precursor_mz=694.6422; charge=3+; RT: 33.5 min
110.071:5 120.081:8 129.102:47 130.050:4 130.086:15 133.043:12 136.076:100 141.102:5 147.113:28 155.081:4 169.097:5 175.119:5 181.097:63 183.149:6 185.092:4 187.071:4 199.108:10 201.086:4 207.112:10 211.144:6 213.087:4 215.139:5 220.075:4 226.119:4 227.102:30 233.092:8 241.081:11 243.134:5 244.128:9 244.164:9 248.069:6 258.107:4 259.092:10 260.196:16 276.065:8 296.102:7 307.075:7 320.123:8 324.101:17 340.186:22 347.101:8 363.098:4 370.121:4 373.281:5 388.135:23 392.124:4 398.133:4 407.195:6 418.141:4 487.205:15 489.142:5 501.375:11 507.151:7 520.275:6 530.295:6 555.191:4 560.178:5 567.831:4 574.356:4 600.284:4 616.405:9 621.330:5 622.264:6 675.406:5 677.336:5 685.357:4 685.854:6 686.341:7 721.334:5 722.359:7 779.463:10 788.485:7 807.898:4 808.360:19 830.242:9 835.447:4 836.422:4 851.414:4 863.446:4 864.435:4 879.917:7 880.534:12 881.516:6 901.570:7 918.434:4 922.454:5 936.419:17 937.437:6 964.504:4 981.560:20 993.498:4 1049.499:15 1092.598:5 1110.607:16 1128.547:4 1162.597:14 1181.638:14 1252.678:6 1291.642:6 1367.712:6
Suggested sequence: YC(+57.02)SGSC(+57.02)DAAETTYDKILK
Estimated probability: 0.99
Mods: carbamidomethylation on C2 and carbamidomethylation on C6; Matched intensity: 41%; Bonds covered: 14 of 17; Observed mass: 2080.905 Da
Peak labels: 129.102 y1-18 | 130.086 y1-17 | 133.043 immonium C(cam) | 136.076 immonium Y | 147.113 y1 | 258.107 internal DAA | 260.196 y2 | 296.102 a2 | 324.101 b2 | 347.101 internal C(+57.02)DA | 363.098 internal SC(+57.02)D | 373.281 y3 | 392.124 internal C(+57.02)SGS | 407.195 internal YDK | 418.141 internal C(+57.02)DAA | 501.375 y4 | 520.275 internal YDKI | 555.191 b5 | 616.405 y5 | 779.463 y6 | 807.898 y14(2+) | 830.242 b7 | 879.917 y16(2+) | 981.560 y8 | 1092.598 y9-18 | 1110.607 y9 | 1181.638 y10 | 1252.678 y11 | 1367.712 y12

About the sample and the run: Experimental condition: run type: standard. Fragmentation: HCD. The sample consists of synthetic peptides.